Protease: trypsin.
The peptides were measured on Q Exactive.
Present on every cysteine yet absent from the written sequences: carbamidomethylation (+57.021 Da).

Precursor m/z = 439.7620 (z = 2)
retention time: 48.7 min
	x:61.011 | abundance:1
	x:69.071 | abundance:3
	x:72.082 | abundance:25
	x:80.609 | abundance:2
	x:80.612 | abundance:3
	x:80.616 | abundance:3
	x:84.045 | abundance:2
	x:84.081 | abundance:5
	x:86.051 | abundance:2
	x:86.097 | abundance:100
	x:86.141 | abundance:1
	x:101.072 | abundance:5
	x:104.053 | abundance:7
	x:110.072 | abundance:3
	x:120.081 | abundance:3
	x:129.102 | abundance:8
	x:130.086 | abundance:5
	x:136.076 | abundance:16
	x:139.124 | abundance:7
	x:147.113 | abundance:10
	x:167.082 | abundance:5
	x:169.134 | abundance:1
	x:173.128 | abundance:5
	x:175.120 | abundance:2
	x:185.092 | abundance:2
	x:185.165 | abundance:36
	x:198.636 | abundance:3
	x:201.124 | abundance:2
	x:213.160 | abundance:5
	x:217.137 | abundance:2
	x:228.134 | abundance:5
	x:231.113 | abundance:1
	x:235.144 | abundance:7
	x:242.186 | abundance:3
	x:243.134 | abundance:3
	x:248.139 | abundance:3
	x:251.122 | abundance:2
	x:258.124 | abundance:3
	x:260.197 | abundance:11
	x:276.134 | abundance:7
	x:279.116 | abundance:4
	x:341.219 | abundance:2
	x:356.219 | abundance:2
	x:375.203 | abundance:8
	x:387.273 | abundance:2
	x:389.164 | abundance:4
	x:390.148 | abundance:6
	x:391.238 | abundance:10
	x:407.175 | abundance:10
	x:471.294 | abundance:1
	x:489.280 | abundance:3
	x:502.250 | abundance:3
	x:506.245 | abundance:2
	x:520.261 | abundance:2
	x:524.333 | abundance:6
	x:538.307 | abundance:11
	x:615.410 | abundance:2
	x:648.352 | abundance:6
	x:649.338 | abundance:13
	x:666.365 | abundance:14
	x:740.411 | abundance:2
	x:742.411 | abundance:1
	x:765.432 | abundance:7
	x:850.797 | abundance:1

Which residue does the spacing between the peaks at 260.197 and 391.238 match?
gap=131.041; residue=methionine (M); residue mass=131.040

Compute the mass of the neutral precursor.
First m/z − 1.00728, then × 2: 877.509 Da.

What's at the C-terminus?
Lysine [K].

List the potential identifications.
* IVQFMLK (prob. 0.99)

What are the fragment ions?
147.113 [y1], 260.197 [y2], 391.238 [y3], 538.307 [y4], 666.365 [y5], 765.432 [y6], 213.160 [b2], 341.219 [b3], 129.102 [y1-18], 130.086 [y1-17], 242.186 [y2-18], 649.338 [y5-17], 185.165 [a2], 228.134 [VQ internal], 248.139 [QF-28 internal], 251.122 [FM-28 internal], 276.134 [QF internal], 279.116 [FM internal], 375.203 [VQF internal], 407.175 [QFM internal], 506.245 [VQFM internal], 520.261 [QFML internal], 72.082 [V immonium], 84.045 [Q-17 immonium], 84.081 [K-17 immonium], 86.097 [L/I immonium], 101.072 [Q immonium], 104.053 [M immonium], 120.081 [F immonium]

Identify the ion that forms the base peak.
Assignment for m/z 86.097: L/I immonium, i.e. the immonium ion of leucine or isoleucine.